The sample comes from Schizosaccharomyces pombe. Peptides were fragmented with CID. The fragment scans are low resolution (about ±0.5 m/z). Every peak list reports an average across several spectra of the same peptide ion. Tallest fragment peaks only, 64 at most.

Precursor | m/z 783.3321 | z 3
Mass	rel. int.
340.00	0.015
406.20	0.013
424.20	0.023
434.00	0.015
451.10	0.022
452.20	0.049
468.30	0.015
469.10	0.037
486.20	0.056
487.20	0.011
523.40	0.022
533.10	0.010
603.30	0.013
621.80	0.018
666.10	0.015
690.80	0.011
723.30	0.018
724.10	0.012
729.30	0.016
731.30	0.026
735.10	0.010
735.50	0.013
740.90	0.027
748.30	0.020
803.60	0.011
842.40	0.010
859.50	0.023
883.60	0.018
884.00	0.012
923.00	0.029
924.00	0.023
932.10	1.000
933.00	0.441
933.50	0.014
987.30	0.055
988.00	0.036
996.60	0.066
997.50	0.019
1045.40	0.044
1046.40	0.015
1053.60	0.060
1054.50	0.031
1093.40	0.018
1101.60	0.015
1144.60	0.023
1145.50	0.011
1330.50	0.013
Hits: {"AGNNEPC[Carbamidomethyl]C[Carbamidomethyl]DWVGEQGAGHYVK": "99%"}
PTMs: carbamidomethylation on C7 and carbamidomethylation on C8
Matched intensity: 61%
Bond coverage: 8 of 20
Residues whose order the peaks leave open: A1-G2, P6-W10, G12-E13, G15-K21
What each peak is: {"469.10": "b5-NH3", "486.20": "b5", "487.20": "b5 13C", "523.40": "y10 2+", "731.30": "y7", "740.90": "y19 3+", "859.50": "y8", "923.00": "y16-H2O 2+", "932.10": "y16 2+", "987.30": "y17-H2O 2+", "996.60": "y17 2+", "1045.40": "y10", "1046.40": "y10 13C", "1053.60": "y18 2+", "1144.60": "y11", "1145.50": "y11 13C"}